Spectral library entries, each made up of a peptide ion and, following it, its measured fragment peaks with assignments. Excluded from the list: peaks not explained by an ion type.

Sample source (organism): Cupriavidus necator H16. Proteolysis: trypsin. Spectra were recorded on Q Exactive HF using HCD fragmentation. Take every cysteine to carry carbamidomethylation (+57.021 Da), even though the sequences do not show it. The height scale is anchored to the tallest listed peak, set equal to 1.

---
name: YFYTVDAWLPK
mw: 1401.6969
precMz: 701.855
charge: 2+
masses: [120.081, 129.102, 136.076, 147.113, 159.092, 173.129, 183.113, 201.124, 226.155, 237.123, 244.166, 247.108, 265.118, 283.144, 286.140, 311.139, 357.250, 373.151, 387.187, 472.219, 474.201, 486.234, 543.330, 557.239, 614.367, 729.393, 828.463, 929.510, 1092.572, 1239.645]
heights: [0.441, 0.088, 0.959, 0.058, 0.075, 0.024, 0.027, 0.032, 0.053, 0.060, 0.373, 0.033, 0.062, 1.000, 0.022, 0.385, 0.125, 0.080, 0.028, 0.028, 0.029, 0.047, 0.035, 0.037, 0.070, 0.125, 0.129, 0.206, 0.264, 0.031]
assignment: ["Imm-F", "y1-H2O", "Imm-Y", "y1", "Imm-W", "internal-TV-CO", "internal-TV-H2O", "internal-TV", "y2-H2O", "internal-YT-CO", "y2", "internal-YT-H2O", "internal-YT", "a2", "internal-VDA", "b2", "y3", "internal-DAW", "internal-TVDA", "internal-VDAW", "b3", "internal-DAWL", "y4", "b4-H2O", "y5", "y6", "y7", "y8", "y9", "y10"]
Estimated confidence: 0.99

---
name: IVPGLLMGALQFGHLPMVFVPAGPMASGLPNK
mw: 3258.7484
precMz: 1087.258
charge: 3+
masses: [229.100, 268.165, 328.168, 358.208, 381.249, 475.237, 480.317, 512.290, 525.248, 528.314, 570.297, 574.305, 593.401, 615.345, 686.385, 724.442, 914.476, 971.497, 1042.535, 1121.578, 1122.571, 1139.587, 1238.656, 1268.665, 1334.185, 1334.685, 1385.724, 1390.733, 1484.791, 1524.307, 1547.877, 1712.887, 2121.170]
heights: [0.035, 0.145, 0.055, 0.158, 0.119, 0.052, 0.029, 0.064, 0.032, 0.029, 0.157, 0.036, 0.023, 0.052, 0.031, 0.026, 0.079, 0.124, 0.056, 0.024, 0.026, 1.000, 0.092, 0.045, 0.031, 0.060, 0.096, 0.024, 0.024, 0.055, 0.031, 0.137, 0.024]
assignment: ["internal-PM", "internal-PGL", "internal-PMV", "y3", "internal-PGLL", "internal-PMVF", "b5", "internal-PGLLM", "internal-PAGPMA", "y5", "y12^2", "internal-PMVFV", "b6", "y6", "y7", "b7", "y9", "y10", "y11", "y12-H2O", "y12-H2O+i", "y12", "y13", "y25^2", "y26^2", "y26^2+i", "y14", "y27^2", "y15", "y30^2", "b15", "y17", "b20"]
Estimated confidence: 0.99

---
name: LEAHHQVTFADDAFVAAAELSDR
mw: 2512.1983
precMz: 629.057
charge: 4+
masses: [173.092, 175.119, 187.071, 201.087, 215.139, 219.149, 243.134, 247.145, 249.124, 272.124, 290.146, 302.098, 343.160, 373.135, 377.178, 449.167, 449.731, 458.737, 490.262, 523.264, 532.269, 567.787, 601.295, 619.305, 625.301, 673.810, 682.815, 690.342, 709.328, 716.347, 718.334, 761.379, 782.864, 791.868, 815.415, 832.416, 841.402, 876.921, 890.435, 898.453, 916.464, 931.485, 1063.531, 1134.569, 1435.660]
heights: [0.027, 0.186, 0.039, 0.059, 0.030, 0.024, 0.036, 0.021, 0.024, 0.025, 0.041, 0.035, 0.021, 0.025, 0.189, 0.035, 0.034, 0.031, 0.296, 0.039, 0.049, 0.069, 0.044, 0.313, 0.093, 0.041, 0.681, 0.472, 0.060, 0.038, 1.000, 0.477, 0.032, 0.389, 0.114, 0.564, 0.082, 0.049, 0.029, 0.031, 0.046, 0.102, 0.037, 0.025, 0.079]
assignment: ["internal-EA-CO", "y1", "internal-AD", "internal-EA", "a2", "internal-FV-CO", "b2", "internal-FV", "internal-TF", "internal-AAE", "y2", "internal-ADD", "internal-AAAE", "internal-ADDA", "y3", "internal-FADD", "b8-H2O^2", "b8^2", "y4", "b9-H2O^2", "b9^2", "b10^2", "y5-H2O", "y5", "b11^2", "b12-H2O^2", "b12^2", "y6", "b13-H2O^2", "b6", "b13^2", "y7", "b14-H2O^2", "b14^2", "b7", "y8", "b15^2", "b16^2", "y17-H2O^2", "b8-H2O", "b8", "y9", "b9", "b10", "b13"]
Estimated confidence: 0.99

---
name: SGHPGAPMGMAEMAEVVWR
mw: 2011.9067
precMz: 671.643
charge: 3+
masses: [155.081, 159.092, 173.092, 175.090, 175.119, 201.087, 201.106, 203.085, 226.119, 229.100, 282.120, 286.123, 300.155, 302.645, 332.127, 344.172, 361.198, 396.676, 460.266, 462.197, 497.715, 507.231, 511.232, 559.335, 562.236, 627.757, 663.275, 688.378, 735.323, 759.415, 792.345, 890.455, 895.389, 923.385, 994.422, 1001.489, 1019.498, 1090.535, 1123.466, 1254.500, 1278.602]
heights: [0.046, 0.038, 0.111, 0.058, 0.233, 0.297, 0.036, 0.064, 0.038, 0.038, 0.094, 0.037, 0.039, 0.040, 0.108, 0.082, 0.281, 0.089, 0.353, 0.149, 0.184, 0.263, 0.042, 0.444, 0.187, 0.058, 0.052, 0.688, 0.076, 1.000, 0.464, 0.659, 0.074, 0.361, 0.192, 0.067, 0.427, 0.240, 0.341, 0.036, 0.048]
assignment: ["internal-PG", "Imm-W", "internal-AE-CO", "internal-MA-CO", "y1", "internal-AE", "internal-PM-CO", "internal-MA", "internal-PGA", "internal-PM", "b3", "internal-PMG", "internal-AEV", "b7^2", "internal-MAE", "y2-NH3", "y2", "b9^2", "y3", "b10^2", "b11^2", "b6", "internal-PGAPMG", "y4", "b12^2", "b13^2", "b14^2", "y5", "b8", "y6", "b9", "y7", "a10", "b10", "b11", "y8-H2O", "y8", "y9", "b12", "b13", "y11"]
Estimated confidence: 0.99